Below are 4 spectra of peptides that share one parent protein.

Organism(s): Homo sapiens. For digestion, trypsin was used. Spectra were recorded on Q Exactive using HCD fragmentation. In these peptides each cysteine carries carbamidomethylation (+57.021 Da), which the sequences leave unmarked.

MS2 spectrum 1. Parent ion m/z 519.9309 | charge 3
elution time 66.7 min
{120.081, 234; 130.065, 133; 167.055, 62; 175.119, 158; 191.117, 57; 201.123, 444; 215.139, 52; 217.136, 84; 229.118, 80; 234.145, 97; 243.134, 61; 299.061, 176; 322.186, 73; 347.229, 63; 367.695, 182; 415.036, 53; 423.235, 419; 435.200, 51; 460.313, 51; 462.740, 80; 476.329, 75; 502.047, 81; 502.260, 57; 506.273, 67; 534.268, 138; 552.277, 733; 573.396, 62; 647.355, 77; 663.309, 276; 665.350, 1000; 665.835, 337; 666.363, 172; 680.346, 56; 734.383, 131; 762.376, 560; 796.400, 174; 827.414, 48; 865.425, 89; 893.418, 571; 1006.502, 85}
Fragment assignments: 120.081 = imm. F; 175.119 = y(1); 201.123 = a(2); 215.139 = internal-LE-CO; 229.118 = b(2); 243.134 = internal-LE; 322.186 = y(2); 423.235 = y(3); 435.200 = internal-YRD; 534.268 = y(4)-H2O; 552.277 = y(4); 647.355 = y(5)-H2O; 663.309 = b(5); 734.383 = a(6); 762.376 = b(6); 796.400 = y(6); 865.425 = a(7); 893.418 = b(7); 1006.502 = b(8)
Proposed peptides:
* DLYRDVMLETFR - secure

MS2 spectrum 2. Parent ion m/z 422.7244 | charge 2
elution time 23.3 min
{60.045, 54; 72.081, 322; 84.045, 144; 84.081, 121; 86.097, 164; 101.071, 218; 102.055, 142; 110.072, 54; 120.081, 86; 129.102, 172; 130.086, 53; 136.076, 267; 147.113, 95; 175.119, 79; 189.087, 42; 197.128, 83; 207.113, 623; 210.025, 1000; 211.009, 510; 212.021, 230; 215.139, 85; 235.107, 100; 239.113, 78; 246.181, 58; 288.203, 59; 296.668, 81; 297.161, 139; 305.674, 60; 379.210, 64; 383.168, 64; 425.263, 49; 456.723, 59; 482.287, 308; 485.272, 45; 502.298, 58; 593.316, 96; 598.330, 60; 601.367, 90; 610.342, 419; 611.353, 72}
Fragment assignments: 60.045 = a(1); 84.045 = imm. Q-NH3; 86.097 = imm. L/I; 101.071 = imm. Q; 110.072 = imm. H; 120.081 = imm. F; 175.119 = y(1); 207.113 = a(2); 235.107 = b(2); 288.203 = y(2); 297.161 = y(5)-NH3++; 305.674 = y(5)++; 379.210 = y(6)++; 425.263 = y(3); 482.287 = y(4); 593.316 = y(5)-NH3; 610.342 = y(5)
Proposed peptides:
* SFQGHLR - secure

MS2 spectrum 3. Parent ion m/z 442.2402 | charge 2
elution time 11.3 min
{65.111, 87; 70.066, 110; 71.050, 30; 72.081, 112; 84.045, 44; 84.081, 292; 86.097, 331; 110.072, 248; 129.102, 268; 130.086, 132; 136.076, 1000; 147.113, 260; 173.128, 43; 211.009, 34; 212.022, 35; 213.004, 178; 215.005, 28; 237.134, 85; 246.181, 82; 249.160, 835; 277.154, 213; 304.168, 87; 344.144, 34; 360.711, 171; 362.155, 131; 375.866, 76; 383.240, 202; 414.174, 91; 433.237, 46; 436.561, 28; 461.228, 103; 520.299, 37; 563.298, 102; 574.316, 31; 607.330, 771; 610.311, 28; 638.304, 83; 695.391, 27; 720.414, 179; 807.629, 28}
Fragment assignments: 72.081 = imm. V; 84.081 = imm. K-NH3; 86.097 = imm. L/I; 110.072 = imm. H; 129.102 = y(1)-H2O; 130.086 = y(1)-NH3; 136.076 = imm. Y; 147.113 = y(1); 237.134 = internal-HV; 246.181 = y(2); 249.160 = a(2); 277.154 = b(2); 304.168 = y(5)++; 344.144 = internal-SHH-H2O; 360.711 = y(6)++; 362.155 = internal-SHH; 383.240 = y(3); 433.237 = parent-H2O++; 461.228 = internal-SHHV; 520.299 = y(4); 607.330 = y(5); 610.311 = a(5); 638.304 = b(5); 720.414 = y(6)
Proposed peptides:
* YLSHHVK - probable

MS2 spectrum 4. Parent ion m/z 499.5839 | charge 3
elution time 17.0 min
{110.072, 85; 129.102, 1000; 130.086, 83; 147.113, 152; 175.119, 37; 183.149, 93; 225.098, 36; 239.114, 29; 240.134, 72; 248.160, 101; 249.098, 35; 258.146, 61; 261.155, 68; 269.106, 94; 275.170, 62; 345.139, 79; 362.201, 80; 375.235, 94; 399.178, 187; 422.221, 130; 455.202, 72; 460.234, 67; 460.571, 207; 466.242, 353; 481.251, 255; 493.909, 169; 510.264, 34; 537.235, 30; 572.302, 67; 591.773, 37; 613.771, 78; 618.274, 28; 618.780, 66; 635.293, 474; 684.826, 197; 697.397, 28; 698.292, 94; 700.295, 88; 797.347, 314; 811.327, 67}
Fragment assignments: 129.102 = y(1)-H2O; 130.086 = y(1)-NH3; 147.113 = y(1); 240.134 = internal-VSA-H2O; 248.160 = y(2); 258.146 = internal-VSA; 345.139 = internal-SAGE; 399.178 = y(6)++; 493.909 = parent-NH3+++; 537.235 = y(4); 572.302 = b(6); 591.773 = y(10)++; 635.293 = y(11)++; 684.826 = y(12)++; 700.295 = y(5); 797.347 = y(6)
Proposed peptides:
* KVSAGEKPYECTK - secure

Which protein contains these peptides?
Zinc finger protein 57 (ZNF57, Q68EA5).

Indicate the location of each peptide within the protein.
DLYRDVMLETFR (27-38), KVSAGEKPYECTK (132-144), YLSHHVK (210-216), SFQGHLR (350-356).

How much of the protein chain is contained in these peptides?
Residue count: 39 covered of 555 total (7%).